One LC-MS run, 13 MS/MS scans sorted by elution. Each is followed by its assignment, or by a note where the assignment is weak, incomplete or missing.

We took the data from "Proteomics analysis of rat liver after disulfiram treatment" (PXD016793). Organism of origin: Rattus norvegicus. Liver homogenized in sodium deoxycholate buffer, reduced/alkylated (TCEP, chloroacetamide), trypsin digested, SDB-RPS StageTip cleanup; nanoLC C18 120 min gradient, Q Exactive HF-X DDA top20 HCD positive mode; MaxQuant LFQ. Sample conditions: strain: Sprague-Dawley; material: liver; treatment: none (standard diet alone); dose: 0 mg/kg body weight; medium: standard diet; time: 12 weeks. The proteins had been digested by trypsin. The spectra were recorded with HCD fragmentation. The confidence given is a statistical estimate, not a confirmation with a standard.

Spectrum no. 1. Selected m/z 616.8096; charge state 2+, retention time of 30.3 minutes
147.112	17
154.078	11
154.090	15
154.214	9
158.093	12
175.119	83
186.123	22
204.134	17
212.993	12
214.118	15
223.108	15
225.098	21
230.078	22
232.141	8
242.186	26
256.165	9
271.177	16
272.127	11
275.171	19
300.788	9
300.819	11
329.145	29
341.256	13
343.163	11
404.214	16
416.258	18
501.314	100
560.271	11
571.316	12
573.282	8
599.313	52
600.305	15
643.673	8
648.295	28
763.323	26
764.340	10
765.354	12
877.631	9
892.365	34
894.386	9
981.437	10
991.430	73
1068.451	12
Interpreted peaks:
175.119	y1 +R
648.295	y5
763.323	y6 +N[Deamidated]
892.365	y7 +E
991.430	y8 +V
560.271	y9²⁺ +K
242.186	b2 +IK
341.256	b3 +V
158.093	y1-NH3
Rank 1: IKVEN[Deamidated]TEENR, probability 80%; IKVENTEEN[Deamidated]R, probability 20%
Too few site-determining ions to place the modification firmly.

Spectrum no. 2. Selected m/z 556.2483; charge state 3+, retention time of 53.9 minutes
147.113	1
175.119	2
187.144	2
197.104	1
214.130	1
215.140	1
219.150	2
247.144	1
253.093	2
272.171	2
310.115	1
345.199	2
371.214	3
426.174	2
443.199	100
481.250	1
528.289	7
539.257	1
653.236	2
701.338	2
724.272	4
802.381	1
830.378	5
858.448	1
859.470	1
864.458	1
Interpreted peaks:
147.113	y1 +K
653.236	y5
724.272	y6 +A
481.250	b4
701.338	b6 +YG
830.378	b7 +E
802.381	a7
Rank 1: LRD[Dehydrated]NYGELADC[Carbamidomethyl]C[Carbamidomethyl]AK, probability 35%

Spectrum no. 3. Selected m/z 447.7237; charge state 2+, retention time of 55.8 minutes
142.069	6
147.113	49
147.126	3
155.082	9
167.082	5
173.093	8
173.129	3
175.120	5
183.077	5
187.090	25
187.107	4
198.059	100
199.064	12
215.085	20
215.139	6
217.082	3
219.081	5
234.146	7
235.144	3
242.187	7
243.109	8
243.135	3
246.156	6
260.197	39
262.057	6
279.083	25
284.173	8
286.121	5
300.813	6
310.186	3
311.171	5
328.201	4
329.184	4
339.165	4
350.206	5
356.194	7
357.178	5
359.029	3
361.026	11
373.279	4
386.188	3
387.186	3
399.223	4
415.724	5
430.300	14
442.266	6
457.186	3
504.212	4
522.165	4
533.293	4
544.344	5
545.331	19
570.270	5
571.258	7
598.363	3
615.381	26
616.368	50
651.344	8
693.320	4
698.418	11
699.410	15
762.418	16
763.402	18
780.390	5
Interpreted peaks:
147.113	y1 +K
260.197	y2 +L
373.279	y3 +I
430.300	y4 +G
545.331	y5 +N[Deamidated]
616.368	y6 +A
763.402	y7 +M[Oxidation]
279.083	b2 +MM[Oxidation]
522.165	b5 +AN[Deamidated]G
242.187	y2-H2O
215.085	b2-CH4SO
286.121	b3-CH4SO
571.258	b6-CH4SO
415.724	parent-CH4SO²⁺
357.178	AN[Deamidated]GI internal
399.223	N[Deamidated]GIL internal
Rank 1: MM[Oxidation]AN[Deamidated]GILK, probability 98%

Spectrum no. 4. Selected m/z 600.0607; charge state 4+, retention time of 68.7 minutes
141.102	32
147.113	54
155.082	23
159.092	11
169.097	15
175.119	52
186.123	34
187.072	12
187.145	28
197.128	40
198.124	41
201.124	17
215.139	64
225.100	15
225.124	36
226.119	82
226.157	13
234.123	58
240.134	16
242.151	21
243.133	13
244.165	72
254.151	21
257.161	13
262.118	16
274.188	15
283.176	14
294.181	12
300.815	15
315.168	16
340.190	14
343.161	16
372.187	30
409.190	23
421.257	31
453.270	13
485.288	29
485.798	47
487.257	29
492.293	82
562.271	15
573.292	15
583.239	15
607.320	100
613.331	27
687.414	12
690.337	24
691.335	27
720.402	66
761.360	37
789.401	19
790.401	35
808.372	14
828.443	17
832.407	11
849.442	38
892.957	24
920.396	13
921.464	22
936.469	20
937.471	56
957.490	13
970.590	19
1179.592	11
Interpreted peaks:
175.119	y1 +R
274.188	y2 +V
421.257	y3 +F
492.293	y4 +A
607.320	y5 +D
720.402	y6 +I
849.442	y7 +E
1179.592	y10 +SDK
892.957	y16²⁺
372.187	b3 +[Carbamidomethyl]-GKE
613.331	b5 +LQ
257.161	y2-NH3
226.119	b2-NH3
315.168	VQS internal
Rank 1: [Carbamidomethyl]-GKELQPGSHVQSDKEIDAFVR, probability 35%; GK[Carbamidomethyl]ELQPGSHVQSDKEIDAFVR, probability 20%; GKE[Carbamidomethyl]LQPGSHVQSDKEIDAFVR, probability 15%; GKELQPGSH[Carbamidomethyl]VQSDKEIDAFVR, probability 5%
Too few site-determining ions to place the modification firmly.

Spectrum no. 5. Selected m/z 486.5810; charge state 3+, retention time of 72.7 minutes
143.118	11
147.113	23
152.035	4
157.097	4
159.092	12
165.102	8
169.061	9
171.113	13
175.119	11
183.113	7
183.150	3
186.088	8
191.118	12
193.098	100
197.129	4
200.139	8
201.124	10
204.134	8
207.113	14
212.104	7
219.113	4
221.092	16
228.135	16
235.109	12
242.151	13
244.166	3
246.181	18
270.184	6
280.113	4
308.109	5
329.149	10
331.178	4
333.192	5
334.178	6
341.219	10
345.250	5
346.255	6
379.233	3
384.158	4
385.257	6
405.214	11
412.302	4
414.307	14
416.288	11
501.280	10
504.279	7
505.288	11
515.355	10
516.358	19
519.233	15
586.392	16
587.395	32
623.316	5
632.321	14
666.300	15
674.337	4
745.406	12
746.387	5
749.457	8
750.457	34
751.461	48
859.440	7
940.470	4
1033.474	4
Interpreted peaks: -
Rank 1: no peptide assigned

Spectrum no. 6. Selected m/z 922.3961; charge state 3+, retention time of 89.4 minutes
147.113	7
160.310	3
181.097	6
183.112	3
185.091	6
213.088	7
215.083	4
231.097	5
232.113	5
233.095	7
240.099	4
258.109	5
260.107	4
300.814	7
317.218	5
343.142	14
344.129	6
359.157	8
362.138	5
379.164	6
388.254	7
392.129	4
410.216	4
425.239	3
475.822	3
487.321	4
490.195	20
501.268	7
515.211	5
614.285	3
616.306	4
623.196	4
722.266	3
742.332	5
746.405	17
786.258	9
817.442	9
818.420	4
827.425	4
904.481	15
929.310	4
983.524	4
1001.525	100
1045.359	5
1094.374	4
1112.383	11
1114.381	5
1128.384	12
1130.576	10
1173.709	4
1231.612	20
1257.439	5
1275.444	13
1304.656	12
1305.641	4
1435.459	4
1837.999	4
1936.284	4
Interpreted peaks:
147.113	y1 +K
317.218	y3 +GI
388.254	y4 +A
487.321	y5 +V
746.405	y8 +GSD
817.442	y9 +A
904.481	y10 +S
1001.525	y11 +P
501.268	y11²⁺
1130.576	y12 +E
1231.612	y13 +T
616.306	y13²⁺
233.095	b2 +MT
362.138	b3 +E
490.195	b4 +Q
1112.383	b9
1275.444	b10 +Y
1435.459	b11 +C[Carbamidomethyl]
983.524	y11-H2O
215.083	b2-H2O
344.129	b3-H2O
1094.374	b9-H2O
1257.439	b10-H2O
185.091	PS internal
213.088	TE-H2O internal
231.097	TE internal
232.113	C[Carbamidomethyl]V-CO internal
240.099	EQ-H2O internal
258.109	EQ internal
260.107	C[Carbamidomethyl]V internal
359.157	TEQ internal
392.129	PM[Oxidation]M[Oxidation] internal
515.211	PSAGSD internal
623.196	PM[Oxidation]M[Oxidation]C[Carbamidomethyl]A internal
786.258	PM[Oxidation]M[Oxidation]C[Carbamidomethyl]AY internal
Rank 1: MTEQPM[Oxidation]M[Oxidation]C[Carbamidomethyl]AYC[Carbamidomethyl]VTEPSAGSDVAGIK, probability 70%

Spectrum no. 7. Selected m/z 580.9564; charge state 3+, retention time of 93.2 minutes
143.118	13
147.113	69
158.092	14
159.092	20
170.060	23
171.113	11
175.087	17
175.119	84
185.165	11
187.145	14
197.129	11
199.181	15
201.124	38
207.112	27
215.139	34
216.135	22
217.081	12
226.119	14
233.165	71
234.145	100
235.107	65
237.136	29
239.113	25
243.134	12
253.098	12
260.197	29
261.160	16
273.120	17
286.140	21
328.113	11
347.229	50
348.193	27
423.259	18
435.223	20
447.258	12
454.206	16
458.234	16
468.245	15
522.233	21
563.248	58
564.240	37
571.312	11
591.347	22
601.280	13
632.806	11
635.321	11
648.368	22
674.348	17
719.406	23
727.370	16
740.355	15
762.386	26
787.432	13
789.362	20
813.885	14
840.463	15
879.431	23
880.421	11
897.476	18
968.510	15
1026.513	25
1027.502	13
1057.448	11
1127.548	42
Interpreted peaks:
147.113	y1 +K
260.197	y2 +L
423.259	y3 +Y
591.347	y5 +PA
648.368	y6 +G
719.406	y7 +A
879.431	y8 +C[Carbamidomethyl]
1026.513	y9 +F
1127.548	y10 +T
632.806	y11²⁺ +H
740.355	y13²⁺ +NT
813.885	y14²⁺ +F
261.160	b2 +IF
458.234	b4-H2O
233.165	a2
226.119	AGP internal
348.193	AYL internal
Rank 1: IFNTHTFC[Carbamidomethyl]AGPAYLK via the M+1 peak, probability 99%

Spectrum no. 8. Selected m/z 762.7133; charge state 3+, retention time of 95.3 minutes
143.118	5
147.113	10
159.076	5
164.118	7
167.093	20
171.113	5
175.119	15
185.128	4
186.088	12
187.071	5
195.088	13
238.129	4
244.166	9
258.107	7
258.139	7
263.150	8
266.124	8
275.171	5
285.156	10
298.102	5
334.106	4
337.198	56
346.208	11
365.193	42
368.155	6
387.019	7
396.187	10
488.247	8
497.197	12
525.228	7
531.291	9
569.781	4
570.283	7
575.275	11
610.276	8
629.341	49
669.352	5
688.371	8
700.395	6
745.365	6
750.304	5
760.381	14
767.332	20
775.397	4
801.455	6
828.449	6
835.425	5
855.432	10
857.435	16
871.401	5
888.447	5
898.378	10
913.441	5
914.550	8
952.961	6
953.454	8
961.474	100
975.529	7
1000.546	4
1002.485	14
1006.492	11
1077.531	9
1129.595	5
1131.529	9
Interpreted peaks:
175.119	y1 +R
488.247	y4 +PSE
575.275	y5 +S
688.371	y6 +I
835.425	y7 +F
1006.492	y9 +GN
1077.531	y10 +A
745.365	y14²⁺
961.474	y18²⁺
171.113	b2 +VA
365.193	b4 +GH
569.781	b11²⁺
1131.529	y11-NH3
952.961	y18-NH3²⁺
143.118	a2
337.198	a4
266.124	AGH internal
Rank 1: VAGHPDVVINNAAGNFISPSER with a sodium ion in place of a proton (+21.982 Da); the site is not settled, probability 90%

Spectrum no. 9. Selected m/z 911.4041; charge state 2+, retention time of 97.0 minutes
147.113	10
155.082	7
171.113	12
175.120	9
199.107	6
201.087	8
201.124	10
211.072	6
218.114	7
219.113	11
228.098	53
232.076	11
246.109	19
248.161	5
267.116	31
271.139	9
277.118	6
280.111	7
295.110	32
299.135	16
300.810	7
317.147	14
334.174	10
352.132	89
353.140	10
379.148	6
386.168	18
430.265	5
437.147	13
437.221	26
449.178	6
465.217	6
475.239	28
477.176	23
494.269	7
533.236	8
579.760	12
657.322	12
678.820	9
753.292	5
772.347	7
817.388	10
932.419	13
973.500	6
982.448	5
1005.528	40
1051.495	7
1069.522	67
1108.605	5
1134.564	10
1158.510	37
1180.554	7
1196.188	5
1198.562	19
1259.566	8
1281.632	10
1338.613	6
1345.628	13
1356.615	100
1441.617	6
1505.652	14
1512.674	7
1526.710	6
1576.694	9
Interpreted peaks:
147.113	y1 +K
248.161	y2 +T
494.269	y4 +M[Oxidation]V
657.322	y5 +Y
772.347	y6 +D
1069.522	y9 +PSL
1198.562	y10 +E
1345.628	y11 +F
1505.652	y12 +C[Carbamidomethyl]
1576.694	y13 +A
246.109	b2 +[Carbamidomethyl]-TS
317.147	b3 +A
477.176	b4 +C[Carbamidomethyl]
753.292	b6 +FE
430.265	y4-CH4SO
1005.528	y9-CH4SO
1051.495	y9-H2O
1134.564	y10-CH4SO
1180.554	y10-H2O
1281.632	y11-CH4SO
228.098	b2-H2O
299.135	b3-H2O
218.114	a2
449.178	a4
437.147	C[Carbamidomethyl]FE internal
Rank 1: [Carbamidomethyl]-TSAC[Carbamidomethyl]FEPSLDYM[Oxidation]VTK, probability 70%

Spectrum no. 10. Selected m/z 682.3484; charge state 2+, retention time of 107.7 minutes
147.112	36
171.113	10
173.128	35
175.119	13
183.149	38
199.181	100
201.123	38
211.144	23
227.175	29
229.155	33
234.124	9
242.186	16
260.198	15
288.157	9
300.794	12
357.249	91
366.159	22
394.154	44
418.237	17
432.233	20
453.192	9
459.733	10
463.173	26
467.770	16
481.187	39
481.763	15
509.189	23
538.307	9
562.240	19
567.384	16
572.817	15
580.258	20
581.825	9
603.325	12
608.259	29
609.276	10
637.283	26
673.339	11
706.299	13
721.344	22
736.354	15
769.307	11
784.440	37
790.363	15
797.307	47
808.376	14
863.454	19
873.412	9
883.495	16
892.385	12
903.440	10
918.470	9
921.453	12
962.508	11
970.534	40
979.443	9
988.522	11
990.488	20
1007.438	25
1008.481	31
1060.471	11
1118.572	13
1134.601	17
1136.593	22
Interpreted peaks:
147.112	y1 +K
260.198	y2 +L
357.249	y3 +P
567.384	y5 +PL
784.440	y7 +GC[Carbamidomethyl]
883.495	y8 +V
970.534	y9 +S
394.154	b3 +C[Pyro-carbamidomethyl]LH
481.187	b4 +S
580.258	b5 +V
637.283	b6 +G
797.307	b7 +C[Carbamidomethyl]
1007.438	b9 +PL
242.186	y2-H2O
463.173	b4-H2O
562.240	b5-H2O
366.159	a3
453.192	a4
609.276	a6
769.307	a7
979.443	a9
673.339	parent-H2O²⁺
Rank 1: C[Pyro-carbamidomethyl]LHSVGC[Carbamidomethyl]PLPLK, probability 70%

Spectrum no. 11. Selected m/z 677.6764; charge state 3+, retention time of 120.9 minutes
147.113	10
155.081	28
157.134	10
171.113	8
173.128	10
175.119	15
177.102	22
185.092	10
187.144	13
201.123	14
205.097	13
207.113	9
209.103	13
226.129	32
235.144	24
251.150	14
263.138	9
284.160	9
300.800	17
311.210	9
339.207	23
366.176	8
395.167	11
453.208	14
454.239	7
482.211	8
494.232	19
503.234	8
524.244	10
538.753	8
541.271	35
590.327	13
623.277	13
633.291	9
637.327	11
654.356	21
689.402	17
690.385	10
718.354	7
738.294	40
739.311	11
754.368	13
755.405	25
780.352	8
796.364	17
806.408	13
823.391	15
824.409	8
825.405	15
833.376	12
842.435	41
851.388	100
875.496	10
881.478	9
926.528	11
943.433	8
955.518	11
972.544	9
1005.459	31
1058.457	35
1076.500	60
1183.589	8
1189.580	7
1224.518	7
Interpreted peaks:
147.113	y1 +K
590.327	y5
689.402	y6 +V
875.496	y8 +SV
972.544	y9 +P
633.291	b5
796.364	b6 +Y
943.433	b7 +F
1058.457	b8 +D
955.518	y9-NH3
1224.518	b10-H2O
833.376	b14-H2O²⁺
Rank 1: AFREEYFDPSVVGWTVK via the M+1 peak, probability 90%

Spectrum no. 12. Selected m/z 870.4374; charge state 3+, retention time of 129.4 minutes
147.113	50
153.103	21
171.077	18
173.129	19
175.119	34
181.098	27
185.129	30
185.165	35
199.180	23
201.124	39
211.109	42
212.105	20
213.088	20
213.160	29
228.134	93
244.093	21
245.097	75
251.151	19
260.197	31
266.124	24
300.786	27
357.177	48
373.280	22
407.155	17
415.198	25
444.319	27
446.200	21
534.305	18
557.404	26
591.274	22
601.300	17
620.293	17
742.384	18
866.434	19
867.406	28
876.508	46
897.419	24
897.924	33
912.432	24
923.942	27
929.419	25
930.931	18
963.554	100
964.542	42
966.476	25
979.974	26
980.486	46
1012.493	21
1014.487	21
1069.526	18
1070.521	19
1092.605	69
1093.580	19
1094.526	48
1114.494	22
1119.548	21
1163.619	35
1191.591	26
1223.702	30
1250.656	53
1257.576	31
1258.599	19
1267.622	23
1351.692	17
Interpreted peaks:
147.113	y1 +K
260.197	y2 +L
373.280	y3 +L
444.319	y4 +A
557.404	y5 +I
876.508	y8 +GFD
963.554	y9 +S
1092.605	y10 +E
1163.619	y11 +A
1250.656	y12 +S
1351.692	y13 +T
228.134	b2 +VQ
357.177	b3 +E
601.300	b5 +MI
966.476	b8 +IHD
1094.526	b9 +Q
1257.576	b10 +Y
211.109	b2-NH3
620.293	b10-H2O²⁺
185.129	IA internal
244.093	DQ internal
251.151	IH internal
407.155	DQY internal
Rank 1: VQEMIIHDQYTSAESGFDIALLK via the M+1 peak, probability 99%

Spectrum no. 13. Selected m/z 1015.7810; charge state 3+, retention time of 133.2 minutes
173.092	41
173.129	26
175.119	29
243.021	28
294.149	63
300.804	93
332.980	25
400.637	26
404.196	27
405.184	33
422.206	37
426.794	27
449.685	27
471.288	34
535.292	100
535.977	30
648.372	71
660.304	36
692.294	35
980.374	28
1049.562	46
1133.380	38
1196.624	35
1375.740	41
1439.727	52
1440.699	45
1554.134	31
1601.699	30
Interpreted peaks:
294.149	y2 +M[Oxidation]K
422.206	y3 +Q
535.292	y4 +L
648.372	y5 +I
1049.562	y9
1196.624	y10 +F
1439.727	y13 +GGE
173.092	b2 +TA
692.294	b7
404.196	y3-H2O
405.184	y3-NH3
Rank 1: TASPDGYDC[Carbamidomethyl]YFDNVGGEFSNTVILQM[Oxidation]K via the M+1 peak, probability 85%; TASPDGYDC[Carbamidomethyl]YFDN[Deamidated]VGGEFSNTVILQM[Oxidation]K, probability 5%
A deamidated peptide is hard to tell from a heavier isotope of the unmodified one.